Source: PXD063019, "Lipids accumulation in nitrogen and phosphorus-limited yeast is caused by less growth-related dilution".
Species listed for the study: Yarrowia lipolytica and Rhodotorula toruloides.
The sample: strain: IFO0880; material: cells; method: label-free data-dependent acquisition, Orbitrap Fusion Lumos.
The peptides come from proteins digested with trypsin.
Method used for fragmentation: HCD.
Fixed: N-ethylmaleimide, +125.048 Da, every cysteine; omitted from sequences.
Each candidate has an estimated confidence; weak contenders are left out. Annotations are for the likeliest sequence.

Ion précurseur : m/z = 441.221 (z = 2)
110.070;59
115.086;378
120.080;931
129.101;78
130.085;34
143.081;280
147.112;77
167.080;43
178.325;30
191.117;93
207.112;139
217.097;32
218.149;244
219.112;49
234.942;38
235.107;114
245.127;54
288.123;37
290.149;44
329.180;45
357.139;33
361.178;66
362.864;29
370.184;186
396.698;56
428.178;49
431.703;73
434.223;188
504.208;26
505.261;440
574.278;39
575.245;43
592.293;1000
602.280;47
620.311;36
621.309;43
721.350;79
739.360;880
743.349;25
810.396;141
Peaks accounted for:
mz,ion
147.112,y1
218.149,y2
434.223,y4
505.261,y5
592.293,y6
739.360,y7
370.184,y7²⁺
810.396,y8
143.081,b2
290.149,b3
129.101,y1-H2O
130.085,y1-NH3
329.180,y3-H2O
574.278,y6-H2O
721.350,y7-H2O
361.178,y7-H2O²⁺
396.698,y8-H2O²⁺
115.086,a2
191.117,internal AF-CO
207.112,internal FS-CO
217.097,internal FS-H2O
219.112,internal AF
235.107,internal FS
120.080,Imm-F
Peptide: AAFSASEAK (0.99)
Chemical formula: C38H60N10O14
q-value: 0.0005
Observed mass: 880.427 Da
Residues whose order the peaks leave open: S6-E7